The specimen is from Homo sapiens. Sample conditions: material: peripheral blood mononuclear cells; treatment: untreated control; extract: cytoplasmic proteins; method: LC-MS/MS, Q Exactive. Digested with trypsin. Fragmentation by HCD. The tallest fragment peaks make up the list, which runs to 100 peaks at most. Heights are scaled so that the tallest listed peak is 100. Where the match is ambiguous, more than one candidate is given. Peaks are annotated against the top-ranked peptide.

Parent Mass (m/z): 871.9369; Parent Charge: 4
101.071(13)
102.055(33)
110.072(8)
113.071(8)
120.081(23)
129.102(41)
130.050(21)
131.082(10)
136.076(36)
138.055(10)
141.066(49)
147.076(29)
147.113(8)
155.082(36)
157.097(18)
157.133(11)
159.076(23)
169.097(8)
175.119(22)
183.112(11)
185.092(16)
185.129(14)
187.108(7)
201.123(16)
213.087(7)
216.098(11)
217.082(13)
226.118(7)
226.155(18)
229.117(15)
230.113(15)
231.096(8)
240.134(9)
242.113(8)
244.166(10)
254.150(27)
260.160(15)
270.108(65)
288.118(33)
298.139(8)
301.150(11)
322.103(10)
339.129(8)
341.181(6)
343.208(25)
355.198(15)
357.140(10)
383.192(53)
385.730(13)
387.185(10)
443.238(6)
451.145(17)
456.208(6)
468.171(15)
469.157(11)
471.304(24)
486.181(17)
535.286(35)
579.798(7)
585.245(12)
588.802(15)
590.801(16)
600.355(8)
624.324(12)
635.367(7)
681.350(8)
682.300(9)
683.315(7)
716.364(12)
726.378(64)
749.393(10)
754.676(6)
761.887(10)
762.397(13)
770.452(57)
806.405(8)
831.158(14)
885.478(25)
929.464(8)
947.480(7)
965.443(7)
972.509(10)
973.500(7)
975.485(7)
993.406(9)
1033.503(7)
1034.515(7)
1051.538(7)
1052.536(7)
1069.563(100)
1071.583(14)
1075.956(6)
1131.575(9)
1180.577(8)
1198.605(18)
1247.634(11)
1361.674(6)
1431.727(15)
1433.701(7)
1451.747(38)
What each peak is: y1 +R (175.119); y3 +PA (343.208); y4 +K (471.304); y7 +GLE (770.452); y7(2+) (385.730); y8 +N(deam) (885.478); y8(2+) (443.238); y9 +S (972.509); y10 +P (1069.563); y10(2+) (535.286); y11 +E (1198.605); y14 +PGV (1451.747); y14(2+) (726.378); b2 +GT (159.076); b3 +E (288.118); b4 +V (387.185); y10-17 (1052.536); y11-18(2+) (590.801); b2-18 (141.066); b3-18 (270.108); b5-18 (456.208); b6-18 (585.245); b7-18 (682.300); a2 (131.082); int(GV-28) (129.102); int(PG) (155.082); int(GV) (157.097); int(AP) (169.097); int(VT-18) (183.112); int(PS) (185.092); int(VS) (187.108); int(VT) (201.123); int(DP) (213.087); int(SE) (217.082); int(APG) (226.118); int(KP) (226.155); int(EV) (229.117); int(TQ) (230.113); int(TE) (231.096); int(PGV) (254.150); int(TQA) (301.150); int(EKP) (355.198); int(PSN(deam)G) (357.140); int(PEGV) (383.192); imm Q (101.071); imm E (102.055)
Possible identities:
  GTEVSEPSPPVRDPEGVTQAPGVEPSN(deam)GLEKPAR (90%)
Chemical formula: C148H238N42O55; Protein's organism: Homo sapiens; Order not shown by the fragments: G1-T2, S5-A20, P21-V23, G28-E30, P32-A33